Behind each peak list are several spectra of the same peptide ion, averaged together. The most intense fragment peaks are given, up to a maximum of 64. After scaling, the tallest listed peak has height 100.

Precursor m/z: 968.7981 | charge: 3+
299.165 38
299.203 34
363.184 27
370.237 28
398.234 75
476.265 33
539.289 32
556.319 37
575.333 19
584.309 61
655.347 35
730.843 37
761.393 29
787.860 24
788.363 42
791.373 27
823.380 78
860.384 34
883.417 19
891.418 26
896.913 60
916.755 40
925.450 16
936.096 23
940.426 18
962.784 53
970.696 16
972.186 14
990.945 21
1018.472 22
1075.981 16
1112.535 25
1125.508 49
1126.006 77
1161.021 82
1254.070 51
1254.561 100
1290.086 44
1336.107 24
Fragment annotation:
363.184 → y3 +ESK
476.265 → y4 +L
575.333 → y5 +V
761.393 → y7 +GE
1112.535 → y10 +STY
791.373 → y14++
891.418 → y16++ +SL
1125.508 → y20++
1161.021 → y21++ +A
1254.070 → y22++ +W
916.755 → y25+++ +GLA
398.234 → b5
584.309 → b6 +W
655.347 → b7 +A
730.843 → b14++
787.860 → b15++ +N
823.380 → b16++ +A
896.913 → b17++ +F
940.426 → b18++ +S
990.945 → b19++ +T
1336.107 → b25++
370.237 → a5
556.319 → a6
962.784 → parent-H2O+++
299.165 → internal GGLA
788.363 → b15++ 13C
1126.006 → y20++ 13C
1254.561 → y22++ 13C
Sequence: VGGLAWATDDHSLHNAFSTYGEVLESK, firm
Chemical formula: C129H190N34O43
Matched intensity: 82%
Bonds covered: 17 of 26
Residues the ladder does not order: V1-G2, G3-A5, T8-H11, S12-L13, G21-E22, S26-K27

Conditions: In terms of species, the sample is from Zea mays. Spectra were acquired by CID fragmentation.